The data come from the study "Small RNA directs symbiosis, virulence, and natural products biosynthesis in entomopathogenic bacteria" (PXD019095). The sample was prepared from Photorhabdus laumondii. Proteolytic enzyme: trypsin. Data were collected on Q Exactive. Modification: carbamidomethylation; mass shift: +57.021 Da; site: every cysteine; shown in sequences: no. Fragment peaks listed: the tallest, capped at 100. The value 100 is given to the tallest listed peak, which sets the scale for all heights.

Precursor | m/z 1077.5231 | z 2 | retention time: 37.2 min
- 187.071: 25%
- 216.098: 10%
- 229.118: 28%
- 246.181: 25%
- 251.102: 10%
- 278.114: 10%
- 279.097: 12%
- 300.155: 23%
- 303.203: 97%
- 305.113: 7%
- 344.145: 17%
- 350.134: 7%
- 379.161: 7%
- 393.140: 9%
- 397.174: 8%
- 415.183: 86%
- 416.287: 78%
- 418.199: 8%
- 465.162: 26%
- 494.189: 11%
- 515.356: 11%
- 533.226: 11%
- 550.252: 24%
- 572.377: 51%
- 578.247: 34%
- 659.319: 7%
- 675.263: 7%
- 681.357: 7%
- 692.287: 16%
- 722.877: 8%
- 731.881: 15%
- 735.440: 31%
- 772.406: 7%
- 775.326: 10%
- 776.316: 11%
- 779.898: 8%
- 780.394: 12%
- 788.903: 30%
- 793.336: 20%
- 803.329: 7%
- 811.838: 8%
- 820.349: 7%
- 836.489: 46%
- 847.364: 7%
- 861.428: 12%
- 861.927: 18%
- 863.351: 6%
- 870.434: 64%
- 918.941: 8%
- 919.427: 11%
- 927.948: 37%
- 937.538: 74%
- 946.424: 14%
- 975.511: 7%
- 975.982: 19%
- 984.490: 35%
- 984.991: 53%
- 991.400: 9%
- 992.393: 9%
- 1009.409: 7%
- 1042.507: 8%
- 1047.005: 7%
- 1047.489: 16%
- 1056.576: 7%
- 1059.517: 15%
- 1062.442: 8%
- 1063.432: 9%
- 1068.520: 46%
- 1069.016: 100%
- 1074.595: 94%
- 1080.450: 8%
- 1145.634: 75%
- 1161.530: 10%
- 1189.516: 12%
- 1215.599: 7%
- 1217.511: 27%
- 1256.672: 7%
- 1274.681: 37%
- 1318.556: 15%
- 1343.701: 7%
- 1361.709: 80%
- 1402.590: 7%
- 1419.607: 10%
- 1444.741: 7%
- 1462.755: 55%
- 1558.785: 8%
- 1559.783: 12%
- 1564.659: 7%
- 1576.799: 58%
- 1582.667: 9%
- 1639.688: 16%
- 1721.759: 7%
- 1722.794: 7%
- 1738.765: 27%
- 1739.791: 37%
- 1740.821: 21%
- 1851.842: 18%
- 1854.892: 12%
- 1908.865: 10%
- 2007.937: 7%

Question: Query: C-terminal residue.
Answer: The residue is lysine (K).

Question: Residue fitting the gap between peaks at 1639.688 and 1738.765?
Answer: The spacing of 99.077 matches valine (V), whose residue mass is 99.068.

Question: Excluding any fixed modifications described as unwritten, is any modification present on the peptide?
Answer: Nope.

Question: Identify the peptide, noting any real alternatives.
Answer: ADIDYNTSEAHTTYGVLGVK, probability 0.99

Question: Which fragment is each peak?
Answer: b(2) 187.071, internal NT 216.098, internal DI 229.118, y(2) 246.181, internal DY-CO 251.102, internal YN 278.114, internal DY 279.097, b(3) 300.155, y(3) 303.203, internal DID 344.145, internal YNT 379.161, internal DYN 393.140, b(4)-H2O 397.174, b(4) 415.183, y(4) 416.287, internal DYNT 494.189, y(5) 515.356, a(5) 550.252, y(6) 572.377, b(5) 578.247, b(6)-NH3 675.263, y(13) 2+ 681.357, b(6) 692.287, y(14)-H2O 2+ 722.877, y(14) 2+ 731.881, y(7) 735.440, b(7)-H2O 775.326, b(7)-NH3 776.316, y(15)-H2O 2+ 779.898, y(15)-NH3 2+ 780.394, y(15) 2+ 788.903, b(7) 793.336, b(15)-NH3 2+ 811.838, b(15) 2+ 820.349, y(8) 836.489, y(16)-H2O 2+ 861.428, y(16)-NH3 2+ 861.927, b(8)-NH3 863.351, y(16) 2+ 870.434, y(17)-H2O 2+ 918.941, y(17)-NH3 2+ 919.427, y(17) 2+ 927.948, y(9) 937.538, b(18)-NH3 2+ 946.424, y(18)-NH3 2+ 975.982, y(18) 2+ 984.490, y(18) 2+ isotope 984.991, b(9)-H2O 991.400, b(9)-NH3 992.393, b(9) 1009.409, y(10)-H2O 1056.576, b(10)-H2O 1062.442, b(10)-NH3 1063.432, precursor-H2O 2+ 1068.520, precursor-NH3 2+ 1069.016, y(10) 1074.595, b(10) 1080.450, y(11) 1145.634, a(11) 1189.516, b(11) 1217.511, y(12)-H2O 1256.672, y(12) 1274.681, b(12) 1318.556, y(13)-H2O 1343.701, y(13) 1361.709, b(13)-NH3 1402.590, b(13) 1419.607, y(14)-H2O 1444.741, y(14) 1462.755, y(15)-H2O 1558.785, y(15)-NH3 1559.783, b(14)-H2O 1564.659, y(15) 1576.799, b(14) 1582.667, b(15) 1639.688, b(16) 1738.765, b(16) isotope 1739.791, b(16) 2nd isotope 1740.821, b(17) 1851.842, y(17) 1854.892, b(18) 1908.865, b(19) 2007.937

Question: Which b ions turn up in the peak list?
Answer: b2, b3, b4, b5, b6, b7, b9, b10, b11, b12, b13, b14, b15, b16, b17, b18 and b19.

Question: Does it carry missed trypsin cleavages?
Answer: No missed cleavages.